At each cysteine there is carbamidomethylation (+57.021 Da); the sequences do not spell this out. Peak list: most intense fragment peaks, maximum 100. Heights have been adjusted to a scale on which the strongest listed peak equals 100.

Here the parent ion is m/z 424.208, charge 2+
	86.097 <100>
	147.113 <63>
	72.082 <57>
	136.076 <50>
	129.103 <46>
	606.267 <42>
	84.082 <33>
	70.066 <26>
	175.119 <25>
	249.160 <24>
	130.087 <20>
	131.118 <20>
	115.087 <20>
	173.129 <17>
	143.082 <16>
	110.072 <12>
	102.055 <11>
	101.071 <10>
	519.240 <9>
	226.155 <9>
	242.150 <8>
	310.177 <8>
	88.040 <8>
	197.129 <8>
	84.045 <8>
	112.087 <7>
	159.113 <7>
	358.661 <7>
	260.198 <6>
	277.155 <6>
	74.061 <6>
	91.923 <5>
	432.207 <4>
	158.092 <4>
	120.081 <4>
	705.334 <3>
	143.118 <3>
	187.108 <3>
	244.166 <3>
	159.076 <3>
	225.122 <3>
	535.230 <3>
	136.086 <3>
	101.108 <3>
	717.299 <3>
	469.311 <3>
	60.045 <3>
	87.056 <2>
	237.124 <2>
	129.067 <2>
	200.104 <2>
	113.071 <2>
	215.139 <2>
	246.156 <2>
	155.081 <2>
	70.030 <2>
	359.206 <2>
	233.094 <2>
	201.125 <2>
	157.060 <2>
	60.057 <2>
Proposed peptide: AAVSSPCR, 0.98
Calculated mass: 846.4018 Da | Matched intensity: 29% | Cleavages seen: 5 of 7 | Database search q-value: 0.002 | From protein: Interleukin-5 receptor subunit alpha (Il5ra, P21183) | Taxon: Mus musculus | Neutral mass: 846.401 Da
Ions assigned: 60.045: imm S; 70.066: imm P; 72.082: imm V; 112.087: imm R-NH3; 115.087: a2; 143.082: b2; 158.092: y1-NH3; 175.119: y1; 242.150: b3; 432.207: y3; 519.240: y4; 606.267: y5; 705.334: y6

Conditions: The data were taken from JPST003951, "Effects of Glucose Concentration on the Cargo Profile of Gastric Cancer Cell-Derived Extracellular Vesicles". The sample comes from Mus musculus. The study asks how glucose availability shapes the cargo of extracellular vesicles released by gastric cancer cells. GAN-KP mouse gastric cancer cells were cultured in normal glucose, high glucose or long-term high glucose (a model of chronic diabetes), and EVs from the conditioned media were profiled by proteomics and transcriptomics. Recorded for this sample: strain: GAN-KP gastric cancer cells; material: extracellular vesicles from conditioned medium. The peptides come from proteins digested with trypsin. Analysis was carried out on Q Exactive.